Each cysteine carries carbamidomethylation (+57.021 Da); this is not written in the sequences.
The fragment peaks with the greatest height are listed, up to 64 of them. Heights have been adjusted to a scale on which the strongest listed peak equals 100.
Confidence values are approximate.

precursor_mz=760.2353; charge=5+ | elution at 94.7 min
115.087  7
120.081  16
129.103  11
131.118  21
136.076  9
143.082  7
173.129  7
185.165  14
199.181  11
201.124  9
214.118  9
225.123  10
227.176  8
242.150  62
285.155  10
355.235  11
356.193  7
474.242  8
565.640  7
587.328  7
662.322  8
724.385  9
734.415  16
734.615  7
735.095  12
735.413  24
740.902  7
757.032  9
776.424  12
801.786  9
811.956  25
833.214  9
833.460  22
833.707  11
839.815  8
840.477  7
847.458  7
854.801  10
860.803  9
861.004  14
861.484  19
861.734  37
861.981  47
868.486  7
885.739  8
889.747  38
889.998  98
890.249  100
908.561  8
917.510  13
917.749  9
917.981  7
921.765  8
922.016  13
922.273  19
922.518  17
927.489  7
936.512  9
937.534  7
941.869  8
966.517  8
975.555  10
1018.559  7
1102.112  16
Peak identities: 474.24 -> y4 | 587.33 -> y5 +I | 724.39 -> y6 +H | 966.52 -> y8 +EL | 868.49 -> y15++ | 1102.11 -> y19++ | 801.79 -> y21+++ +SL | 242.15 -> b2 +LQ | 355.24 -> b3 +I | 225.12 -> b2-NH3
Peptide call: LQILSLRDNDLISLPKEIGELTQLKELHIQGNR, probability 90%
Molecular formula: C167H286N48O52
Calculated monoisotopic mass: 3796.1211 Da
Precursor error: +5.0 ppm
Share of listed intensity explained: 15%
Protein: Ras suppressor protein 1 (RSU1, Q15404)
Position in protein: 159-191
Protein's organism: Homo sapiens
Precursor neutral mass: 3796.140 Da
Stretches of unproven order: L1-Q2, L4-I12, S13-L14, P15-I18, G19-K25, E26-L27, Q30-R33

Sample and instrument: Source species: Homo sapiens. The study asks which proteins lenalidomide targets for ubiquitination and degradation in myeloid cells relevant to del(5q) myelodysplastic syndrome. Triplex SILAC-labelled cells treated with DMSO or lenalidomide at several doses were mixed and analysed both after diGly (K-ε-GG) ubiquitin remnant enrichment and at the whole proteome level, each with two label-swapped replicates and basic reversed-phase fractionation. The sample: extract: whole proteome; method: triplex SILAC (light/medium/heavy), basic reversed-phase fractionation, Q Exactive; silac mix: light DMSO, medium lenalidomide 1 uM, heavy lenalidomide 10 uM; fraction: 09. The protein sample was treated with trypsin for digestion. The fragments were produced by HCD.